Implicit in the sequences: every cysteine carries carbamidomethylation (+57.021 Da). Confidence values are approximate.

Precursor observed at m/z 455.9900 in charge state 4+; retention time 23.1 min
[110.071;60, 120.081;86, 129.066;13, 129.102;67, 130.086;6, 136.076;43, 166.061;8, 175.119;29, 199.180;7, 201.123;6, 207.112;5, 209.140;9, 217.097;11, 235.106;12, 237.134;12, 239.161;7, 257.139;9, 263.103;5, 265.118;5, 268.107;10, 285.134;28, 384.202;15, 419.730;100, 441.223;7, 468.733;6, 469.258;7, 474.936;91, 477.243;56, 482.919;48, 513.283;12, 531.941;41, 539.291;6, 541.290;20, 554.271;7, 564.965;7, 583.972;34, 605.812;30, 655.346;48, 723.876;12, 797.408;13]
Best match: AGVFHVEKN[Deamidated]GRYSISR, secure, 99%
Chemical formula: C80H125N25O24; Calculated mass: 1819.9329 Da; Error: -1.1 ppm; Backbone bonds with an ion: 10 of 15; Protein match: CD44 antigen (CD44, P16070); Species: Homo sapiens; Measured neutral mass: 1819.931 Da
Matched peaks: 419.730 y7^2, 120.081 immonium F, 110.071 immonium H, 477.243 y8^2, 655.346 y11^2, 136.076 immonium Y, 531.941 y13^3, 583.972 y15^3, 605.812 y10^2, 175.119 y1, 285.134 int FH, 541.290 y9^2, 384.202 int VFH, 129.066 b2, 797.408 y13^2, 723.876 y12^2, 237.134 int HV, 257.139 int FH-CO, 209.140 int HV-CO, 441.223 int GVFH, 564.965 y14^3, 468.733 y8-NH3^2, 201.123 int SI

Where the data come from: Organism of origin: Homo sapiens. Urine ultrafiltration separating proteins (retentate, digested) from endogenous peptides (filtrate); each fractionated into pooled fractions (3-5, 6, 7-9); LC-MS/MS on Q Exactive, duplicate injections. Sample conditions: material: urine; clinical group: healthy; extract: protein fraction (ultrafiltration retentate, digested); fraction: fraction 7-9; method: LC-MS/MS, Q Exactive. MS2 fragmentation method: HCD.